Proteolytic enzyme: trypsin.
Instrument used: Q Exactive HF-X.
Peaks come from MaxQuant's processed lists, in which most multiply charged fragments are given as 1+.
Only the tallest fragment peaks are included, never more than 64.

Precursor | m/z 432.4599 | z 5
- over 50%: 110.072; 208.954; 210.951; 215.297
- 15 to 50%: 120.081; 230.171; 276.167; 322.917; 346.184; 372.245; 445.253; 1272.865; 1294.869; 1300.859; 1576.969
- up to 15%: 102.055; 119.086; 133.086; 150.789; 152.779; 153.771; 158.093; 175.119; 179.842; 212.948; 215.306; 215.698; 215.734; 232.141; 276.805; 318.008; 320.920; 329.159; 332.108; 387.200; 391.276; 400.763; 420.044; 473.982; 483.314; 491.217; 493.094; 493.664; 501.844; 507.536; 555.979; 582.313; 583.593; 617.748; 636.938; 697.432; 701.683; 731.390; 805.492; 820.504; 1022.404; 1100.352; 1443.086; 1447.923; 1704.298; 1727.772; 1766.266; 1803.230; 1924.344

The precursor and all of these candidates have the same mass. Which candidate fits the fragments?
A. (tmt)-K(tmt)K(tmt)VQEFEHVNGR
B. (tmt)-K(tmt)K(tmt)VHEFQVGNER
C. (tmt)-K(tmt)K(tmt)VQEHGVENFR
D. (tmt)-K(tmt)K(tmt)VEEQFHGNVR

A
Counting the matched b and y ions gives 10 for A, 1 for B, 3 for C and 4 for D.

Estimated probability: 99%
Peak identities: 175.119 (y1), 232.141 (y2), 346.184 (y3), 445.253 (y4), 582.313 (y5), 391.276 (b4^3), 1300.859 (b5), 1447.923 (b6), 483.314 (b6^3), 1576.969 (b7), 158.093 (y1-NH3), 329.159 (y3-NH3), 1272.865 (a5), 102.055 (imm(E)), 110.072 (imm(H)), 120.081 (imm(F)), 230.171 (tag ion)